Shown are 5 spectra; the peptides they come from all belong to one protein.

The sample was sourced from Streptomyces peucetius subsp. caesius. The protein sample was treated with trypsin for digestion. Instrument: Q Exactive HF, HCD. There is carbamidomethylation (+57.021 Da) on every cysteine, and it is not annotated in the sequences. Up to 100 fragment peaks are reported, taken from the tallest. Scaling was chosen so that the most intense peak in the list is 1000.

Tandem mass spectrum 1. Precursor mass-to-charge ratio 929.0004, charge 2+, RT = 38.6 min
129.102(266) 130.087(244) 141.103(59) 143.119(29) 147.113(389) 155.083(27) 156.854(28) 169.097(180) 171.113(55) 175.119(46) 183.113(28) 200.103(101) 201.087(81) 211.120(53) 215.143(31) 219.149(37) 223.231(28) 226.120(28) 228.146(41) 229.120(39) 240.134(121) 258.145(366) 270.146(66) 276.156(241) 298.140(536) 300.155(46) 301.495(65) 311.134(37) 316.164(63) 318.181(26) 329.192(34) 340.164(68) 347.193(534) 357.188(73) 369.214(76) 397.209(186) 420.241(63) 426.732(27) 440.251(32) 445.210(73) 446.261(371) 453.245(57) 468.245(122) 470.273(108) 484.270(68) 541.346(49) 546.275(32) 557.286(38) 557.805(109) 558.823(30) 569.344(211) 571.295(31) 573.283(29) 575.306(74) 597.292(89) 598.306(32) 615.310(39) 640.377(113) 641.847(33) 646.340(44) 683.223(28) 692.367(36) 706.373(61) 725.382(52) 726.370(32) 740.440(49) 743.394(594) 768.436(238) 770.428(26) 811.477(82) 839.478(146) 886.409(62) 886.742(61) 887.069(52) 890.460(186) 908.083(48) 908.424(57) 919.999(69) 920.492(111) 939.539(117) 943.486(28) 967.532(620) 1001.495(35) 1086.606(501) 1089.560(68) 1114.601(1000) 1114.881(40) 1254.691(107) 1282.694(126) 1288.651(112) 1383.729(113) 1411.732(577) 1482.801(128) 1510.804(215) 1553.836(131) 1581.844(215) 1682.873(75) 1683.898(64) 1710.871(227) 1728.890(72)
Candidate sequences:
* AREIVAQAQFPAEVAEK - 99%
Fragment ions: y1-H2O+ 129.102, y1-NH3+ 130.087, internal-PA-CO 141.103, internal-VA-CO 143.119, y1+ 147.113, internal-PA 169.097, internal-VA 171.113, internal-AQ 200.103, internal-AE 201.087, b2-NH3+ 211.120, b2+ 228.146, internal-EV 229.120, y2-H2O+ 258.145, y2+ 276.156, internal-PAE 298.140, internal-AEV 300.155, internal-FPA 316.164, a3+ 329.192, b3-NH3+ 340.164, y3+ 347.193, b3+ 357.188, internal-PAEV 397.209, b8++ 420.241, internal-FPAE 445.210, y4+ 446.261, b4-NH3+ 453.245, internal-PAEVA 468.245, b4+ 470.273, b9++ 484.270, a5+ 541.346, b10++ 557.805, b5+ 569.344, y5+ 575.306, internal-PAEVAE 597.292, b6+ 640.377, b12++ 641.847, y6+ 646.340, b13++ 706.373, y7-H2O+ 725.382, y7-NH3+ 726.370, a7+ 740.440, y7+ 743.394, b7+ 768.436, a8+ 811.477, b8+ 839.478, y8+ 890.460, precursor-H2O++ 919.999, precursor-NH3++ 920.492, a9+ 939.539, b9+ 967.532, y9-NH3+ 1001.495, a10+ 1086.606, y10+ 1089.560, b10+ 1114.601, a12+ 1254.691, b12+ 1282.694, y12+ 1288.651, b13+ 1411.732, y14-H2O+ 1482.801, b14+ 1510.804, a15+ 1553.836, b15+ 1581.844, b16+ 1710.871

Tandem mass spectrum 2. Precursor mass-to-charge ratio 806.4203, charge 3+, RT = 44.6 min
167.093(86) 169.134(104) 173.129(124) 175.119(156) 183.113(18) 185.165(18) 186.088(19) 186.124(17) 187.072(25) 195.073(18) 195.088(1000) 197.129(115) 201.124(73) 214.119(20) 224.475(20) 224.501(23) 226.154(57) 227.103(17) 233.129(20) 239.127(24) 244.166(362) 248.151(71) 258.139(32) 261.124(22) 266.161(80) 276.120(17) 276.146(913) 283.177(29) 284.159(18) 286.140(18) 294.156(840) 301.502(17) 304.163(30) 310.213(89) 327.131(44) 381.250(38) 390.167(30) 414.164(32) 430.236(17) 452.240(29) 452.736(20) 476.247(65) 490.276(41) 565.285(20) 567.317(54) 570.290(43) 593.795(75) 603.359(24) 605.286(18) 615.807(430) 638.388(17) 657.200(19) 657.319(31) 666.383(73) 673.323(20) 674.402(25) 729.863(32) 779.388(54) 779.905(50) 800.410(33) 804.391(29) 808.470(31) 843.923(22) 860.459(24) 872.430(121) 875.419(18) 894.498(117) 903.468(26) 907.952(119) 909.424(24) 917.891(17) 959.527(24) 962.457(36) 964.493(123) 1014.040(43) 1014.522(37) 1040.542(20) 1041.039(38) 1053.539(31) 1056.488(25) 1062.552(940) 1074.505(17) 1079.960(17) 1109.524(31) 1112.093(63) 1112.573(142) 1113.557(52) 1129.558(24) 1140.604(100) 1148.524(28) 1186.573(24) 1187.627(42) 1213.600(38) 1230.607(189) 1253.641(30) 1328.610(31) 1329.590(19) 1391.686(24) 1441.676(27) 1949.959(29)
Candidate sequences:
* HGVPVLAGEVIDTPEAAREATER - 99%
Fragment ions: a2+ 167.093, internal-VP-CO 169.134, y1+ 175.119, internal-GE 187.072, b2+ 195.088, internal-VP 197.129, internal-PE 227.103, a3+ 266.161, b3-H2O+ 276.146, internal-GEV 286.140, b3+ 294.156, y2+ 304.163, internal-PVL 310.213, internal-PVLA 381.250, y8++ 452.240, y4+ 476.247, b5+ 490.276, y10++ 565.285, internal-PVLAGE 567.317, b6+ 603.359, y5+ 605.286, y11++ 615.807, y12++ 673.323, b7+ 674.402, y13++ 729.863, y14++ 779.388, precursor-H2O+++ 800.410, y15++ 843.923, b9+ 860.459, y16++ 872.430, y8+ 903.468, y17++ 907.952, b10+ 959.527, y18++ 964.493, y19++ 1014.040, y20-H2O++ 1053.539, y20++ 1062.552, y21++ 1112.093, b22-NH3++ 1113.557, y10+ 1129.558, y22++ 1140.604, b12+ 1187.627, y11-NH3+ 1213.600, y11+ 1230.607, y12-NH3+ 1328.610, y13-NH3+ 1441.676

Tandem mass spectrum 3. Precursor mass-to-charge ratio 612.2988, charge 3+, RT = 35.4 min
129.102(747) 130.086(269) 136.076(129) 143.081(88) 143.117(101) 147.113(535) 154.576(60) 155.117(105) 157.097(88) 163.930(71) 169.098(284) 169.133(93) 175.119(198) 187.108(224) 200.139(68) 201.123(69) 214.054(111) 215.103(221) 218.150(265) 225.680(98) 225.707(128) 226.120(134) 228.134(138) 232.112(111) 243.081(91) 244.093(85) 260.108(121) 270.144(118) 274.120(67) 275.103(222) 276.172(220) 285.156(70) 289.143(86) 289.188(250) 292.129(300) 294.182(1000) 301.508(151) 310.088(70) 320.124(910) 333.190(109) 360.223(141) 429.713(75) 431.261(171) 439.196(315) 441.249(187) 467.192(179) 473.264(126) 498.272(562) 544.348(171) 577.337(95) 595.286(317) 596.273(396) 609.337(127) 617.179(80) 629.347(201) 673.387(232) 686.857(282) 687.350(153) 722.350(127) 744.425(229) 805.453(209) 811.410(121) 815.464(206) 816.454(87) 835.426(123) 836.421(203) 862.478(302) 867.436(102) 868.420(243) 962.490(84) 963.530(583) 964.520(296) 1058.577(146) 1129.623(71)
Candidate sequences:
* VDTM(+15.99)DGAADKAAELAAAAK - 99%
Fragment ions: y1-H2O+ 129.102, y1-NH3+ 130.086, y1+ 147.113, a2+ 187.108, y2-H2O+ 200.139, y2-NH3+ 201.123, b2+ 215.103, y2+ 218.150, internal-DGA 244.093, internal-AAAA 285.156, y3+ 289.188, y4+ 360.223, y5+ 431.261, y6+ 544.348, y14++ 629.347, y7+ 673.387, y15++ 686.857, y8+ 744.425, y9+ 815.464, y18++ 868.420, y11+ 1058.577, y12+ 1129.623

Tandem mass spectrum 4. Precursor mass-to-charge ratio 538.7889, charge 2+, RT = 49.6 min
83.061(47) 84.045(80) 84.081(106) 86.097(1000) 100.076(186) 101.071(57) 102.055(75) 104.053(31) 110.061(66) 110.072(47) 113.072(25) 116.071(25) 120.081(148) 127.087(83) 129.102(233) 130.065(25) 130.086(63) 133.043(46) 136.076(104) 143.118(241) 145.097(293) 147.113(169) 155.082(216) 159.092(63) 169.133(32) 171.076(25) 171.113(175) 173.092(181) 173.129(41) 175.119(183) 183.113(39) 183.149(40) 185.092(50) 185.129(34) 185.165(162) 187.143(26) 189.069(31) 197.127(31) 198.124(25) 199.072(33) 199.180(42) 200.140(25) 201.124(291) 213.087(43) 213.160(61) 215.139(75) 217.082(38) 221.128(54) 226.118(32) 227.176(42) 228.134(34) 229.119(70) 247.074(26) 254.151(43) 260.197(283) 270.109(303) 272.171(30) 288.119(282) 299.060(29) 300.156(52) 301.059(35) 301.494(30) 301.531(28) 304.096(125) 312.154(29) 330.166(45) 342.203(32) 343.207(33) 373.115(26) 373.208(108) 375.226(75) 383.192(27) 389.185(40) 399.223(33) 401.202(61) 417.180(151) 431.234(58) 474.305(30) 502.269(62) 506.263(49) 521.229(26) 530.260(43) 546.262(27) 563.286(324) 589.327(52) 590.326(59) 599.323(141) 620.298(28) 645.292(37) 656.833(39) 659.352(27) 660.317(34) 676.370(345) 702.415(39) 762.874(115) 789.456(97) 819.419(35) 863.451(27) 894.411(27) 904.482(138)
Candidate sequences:
* ATDILGMDIK - 99%
Fragment ions: imm. K-NH3 84.081, imm. L/I 86.097, imm. M 104.053, y1-H2O+ 129.102, y1-NH3+ 130.086, internal-LG-CO 143.118, a2+ 145.097, y1+ 147.113, b2-H2O+ 155.082, internal-LG 171.113, b2+ 173.092, internal-GM 189.069, internal-TD-H2O 199.072, internal-IL-CO 199.180, internal-DI-CO 201.124, internal-TD 217.082, internal-IL 227.176, internal-DI 229.119, internal-MD 247.074, y2+ 260.197, b3-H2O+ 270.109, b3+ 288.119, internal-GMD 304.096, internal-TDI-H2O 312.154, internal-TDI 330.166, internal-DIL 342.203, a4+ 373.208, y3+ 375.226, b4-H2O+ 383.192, internal-DILG 399.223, b4+ 401.202, internal-LGMD 417.180, y4+ 506.263, y5-NH3+ 546.262, y5+ 563.286, y6+ 676.370, y7+ 789.456, y8+ 904.482

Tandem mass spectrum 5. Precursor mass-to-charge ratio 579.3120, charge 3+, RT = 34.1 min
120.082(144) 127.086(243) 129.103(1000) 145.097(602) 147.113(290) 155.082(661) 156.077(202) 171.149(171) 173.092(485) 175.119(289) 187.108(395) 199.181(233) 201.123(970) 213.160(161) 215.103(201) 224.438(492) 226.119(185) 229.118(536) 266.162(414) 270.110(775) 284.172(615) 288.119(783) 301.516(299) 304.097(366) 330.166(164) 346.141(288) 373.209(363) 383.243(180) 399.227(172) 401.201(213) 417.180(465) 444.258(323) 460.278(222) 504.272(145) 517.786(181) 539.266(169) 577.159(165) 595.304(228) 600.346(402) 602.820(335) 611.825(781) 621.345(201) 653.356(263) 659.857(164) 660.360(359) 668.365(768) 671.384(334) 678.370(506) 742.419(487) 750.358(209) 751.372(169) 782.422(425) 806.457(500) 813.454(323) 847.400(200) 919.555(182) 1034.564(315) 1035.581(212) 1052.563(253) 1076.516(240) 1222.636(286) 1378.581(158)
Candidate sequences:
* ATDILGMDIKGHTVHK - 99%
Fragment ions: y1-H2O+ 129.103, a2+ 145.097, y1+ 147.113, b2-H2O+ 155.082, b2+ 173.092, internal-TV 201.123, internal-DI 229.118, y2-H2O+ 266.162, b3-H2O+ 270.110, y2+ 284.172, b3+ 288.119, internal-GMD 304.097, internal-TDI 330.166, a4+ 373.209, y3+ 383.243, internal-DILG 399.227, b4+ 401.201, y8++ 460.278, y9++ 517.786, y11-H2O++ 602.820, y11++ 611.825, y5+ 621.345, y12-NH3++ 659.857, y6-H2O+ 660.360, y12++ 668.365, y6+ 678.370, y14++ 782.422, y7+ 806.457, y8+ 919.555, y9+ 1034.564, y11+ 1222.636
Probably mixed in: DVMAAAGVPTAR [z=2] - y1+ 175.119, b2+ 215.103, b3+ 346.141, b4+ 417.180, y4+ 444.258, y6+ 600.346, y7+ 671.384, y8+ 742.419, y9+ 813.454

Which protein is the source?
Succinate--CoA ligase [ADP-forming] subunit beta (sucC, A0ABY6IA98).

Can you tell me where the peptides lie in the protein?
HGVPVLAGEVIDTPEAAREATER (15-37), ATDILGMDIK (72-81), ATDILGMDIKGHTVHK (72-87), AREIVAQAQFPAEVAEK (153-169), VDTMDGAADKAAELAAAAK (375-393).

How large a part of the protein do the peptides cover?
Residue count: 75 covered of 393 total (19%).